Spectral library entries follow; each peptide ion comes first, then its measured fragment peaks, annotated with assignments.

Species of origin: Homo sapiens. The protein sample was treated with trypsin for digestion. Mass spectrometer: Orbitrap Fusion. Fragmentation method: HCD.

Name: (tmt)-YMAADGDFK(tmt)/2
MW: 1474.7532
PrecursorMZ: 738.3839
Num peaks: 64
120.080 3 imm. F
136.076 3 imm. Y
157.132 1
158.092 1
173.149 5
175.119 3
175.156 6
186.153 4
188.159 8
226.270 5
229.163 3
230.169 100 whole tag
248.180 7
255.144 1
301.245 1
329.238 1
331.215 1
343.257 1
359.118 1 ADGD internal
365.238 18 a1
367.222 1
368.228 1
376.275 18 y1
392.234 1
393.232 34 b1
496.278 7 a2
522.340 2
523.344 42 y2
524.271 22 b2
567.316 5 a3
595.308 18 b3
638.362 4
666.346 9 b4
674.360 2
683.369 2
684.363 1
688.393 3
694.382 1
695.391 26 y4
705.904 2
707.448 3
709.385 1
710.384 1
729.383 1 prec-H2O 2+
781.373 27 b5
810.417 9 y5
838.394 3 b6
881.452 10 y6
927.408 1
952.490 10 y7
953.421 27 b7
1072.493 2 a8
1083.530 12 y8
1100.485 3 b8
1118.491 4
1246.602 6
1300.607 3
1301.604 4
1302.635 2
1303.627 3
1304.608 1
1317.633 10
1318.632 20
1319.633 21
Certainty: 99%

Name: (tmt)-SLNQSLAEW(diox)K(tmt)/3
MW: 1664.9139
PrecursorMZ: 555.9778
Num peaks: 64
120.080 86
136.075 30
141.102 10
158.092 9
158.612 8
169.096 22
173.091 7
173.129 8
173.150 10
174.055 12
175.118 34
198.087 7
201.086 9
201.122 7
201.650 9
226.081 9
226.260 21
230.170 100 whole tag
248.180 40
272.669 11
284.174 15
298.172 7
317.202 19 b1
333.693 16
336.699 11
340.182 25
354.180 12
362.694 18
367.227 8
371.206 20
374.214 14
376.274 67 y1
393.230 8
400.276 7
402.292 8 a2
407.223 7
430.286 33 b2
445.251 17 y5-H2O 2+
461.789 13
482.255 26
504.336 12
513.359 9
544.327 53 b3
561.352 12
573.304 21
574.316 9
577.319 13 y2-NH3
594.343 29 y2
644.373 22
666.375 32
672.385 42 b4
705.379 9 y3-H2O
714.411 9
723.383 30 y3
728.403 8
730.426 31
741.403 33 b5-H2O
759.418 35 b5
794.420 42 y4
813.443 22
831.471 8
907.505 8 y5
912.519 8
922.570 9
Certainty: 90%

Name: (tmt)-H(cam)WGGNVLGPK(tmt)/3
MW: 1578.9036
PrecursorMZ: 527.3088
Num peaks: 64
120.080 13
136.076 11
158.093 6
173.149 6
175.118 21
175.156 7
176.159 7
188.160 9
198.632 11
212.628 66 b1 2+
226.270 12
230.170 100 whole tag
237.167 19 y2 2+
248.180 17
305.668 6 b2 2+
329.238 7
331.215 5
334.179 22 b3 2+
343.254 9
348.693 4
358.226 4
359.209 5
360.198 4
362.689 46 b4 2+
376.275 67 y1
384.214 5
396.254 5 a1
397.200 20
405.714 34
419.711 77 b5 2+
424.251 19 b1
433.297 6
442.323 10
446.738 14
455.253 13
461.263 13
469.244 9 b6 2+
473.328 34 y2
502.980 7
506.980 13
512.335 4 y3-H2O
529.339 4
530.349 59 y3
566.845 4
600.372 4
610.330 5 b2
620.352 4
621.357 5
643.433 23 y4
667.353 5 b3
674.906 5
675.405 10
681.407 9
710.926 8
711.429 17
724.376 8 b4
810.427 4
838.415 37 b5
895.497 6
896.494 7
897.514 4
909.492 5 a6
937.491 6 b6
1264.733 4
Certainty: 90%

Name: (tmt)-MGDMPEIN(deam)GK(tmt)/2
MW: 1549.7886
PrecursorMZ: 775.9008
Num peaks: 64
120.080 6
136.076 5
158.092 4
173.150 7
175.118 13
175.156 7
186.153 5
188.159 7
226.259 6
227.103 5
229.167 4
230.170 100 whole tag
248.180 20
273.212 5
301.207 11
329.239 4
333.215 6 a1
345.225 10
361.211 7 b1
376.275 20 y1
414.292 10
418.229 4 b2
433.296 54 y2
458.282 3
461.274 4
474.240 11
504.334 3
527.374 4
531.292 3 y3-NH3
533.258 55 b3
548.321 23 y3
595.289 7
642.400 10
644.352 4
659.472 6
661.404 7 y4
664.297 14 b4
688.370 8
708.379 3
718.503 9
728.481 3
731.408 10
746.499 13
747.475 6
771.440 4
780.445 5
821.456 3
862.406 6
887.508 12 y6
890.390 12 b6
909.482 8
1003.472 7 b7
1018.538 7 y7
1024.516 8
1118.495 13 b8
1119.516 5
1137.600 4
1321.676 3
1392.727 7
1393.714 15
1394.695 13
1395.719 12
1396.688 8
1397.721 4
Certainty: 99%